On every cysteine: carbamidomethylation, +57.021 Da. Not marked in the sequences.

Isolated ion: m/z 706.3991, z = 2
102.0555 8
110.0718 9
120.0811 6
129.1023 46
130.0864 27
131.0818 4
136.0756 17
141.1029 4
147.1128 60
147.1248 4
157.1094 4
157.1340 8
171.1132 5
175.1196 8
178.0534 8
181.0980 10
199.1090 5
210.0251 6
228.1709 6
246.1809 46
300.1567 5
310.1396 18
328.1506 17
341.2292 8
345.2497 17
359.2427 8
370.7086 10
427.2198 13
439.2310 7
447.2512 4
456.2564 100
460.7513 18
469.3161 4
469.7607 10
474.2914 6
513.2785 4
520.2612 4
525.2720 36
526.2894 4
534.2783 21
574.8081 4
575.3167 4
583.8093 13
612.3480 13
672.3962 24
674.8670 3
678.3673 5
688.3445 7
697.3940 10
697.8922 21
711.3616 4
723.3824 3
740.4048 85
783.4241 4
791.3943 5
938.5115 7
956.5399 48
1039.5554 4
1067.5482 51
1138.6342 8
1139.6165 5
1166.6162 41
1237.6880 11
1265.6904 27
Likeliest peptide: RLAN[Deamidated]GVQPTEVVK - secure, 99%
Mods: deamidation on N4
Chemical formula: C61H106N18O20
Monoisotopic mass: 1410.7831 Da
Precursor error: +0.4 ppm
Bond coverage: 9 of 12
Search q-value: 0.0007
Organism: Ectocarpus siliculosus
Observed mass: 1410.784 Da
Peak assignments: y1 = 147.1128; y2 = 246.1809; y3 = 345.2497; y4 = 474.2914; y6 = 672.3962; y9 = 956.5399; b3 = 341.2292; b4 = 456.2564; b5 = 513.2785; b6 = 612.3480; b7 = 740.4048; b7 2+ = 370.7086; b9 = 938.5115; b9 2+ = 469.7607; b10 = 1067.5482; b10 2+ = 534.2783; b11 = 1166.6162; b11 2+ = 583.8093; b12 = 1265.6904; y1-H2O = 129.1023; y1-NH3 = 130.0864; y2-H2O = 228.1709; y7-NH3 = 783.4241; y12-H2O = 1237.6880; b4-NH3 = 439.2310; b7-NH3 = 723.3824; b9-H2O 2+ = 460.7513; b10-H2O 2+ = 525.2720; b11-H2O 2+ = 574.8081; a10 = 1039.5554; prec-H2O 2+ = 697.3940; prec-NH3 2+ = 697.8922; internal PT-CO = 171.1132; internal PT-H2O = 181.0980; internal PT = 199.1090; internal LAN[Deamidated] = 300.1567; internal PTE-H2O = 310.1396; internal PTE = 328.1506; internal PTEV = 427.2198; internal PTEVV = 526.2894; immonium E = 102.0555

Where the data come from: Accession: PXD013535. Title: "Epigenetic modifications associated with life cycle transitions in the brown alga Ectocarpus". Material from Ectocarpus siliculosus was analysed. The protein sample was treated with trypsin for digestion. MS/MS on Q Exactive HF-X, fragmentation by HCD.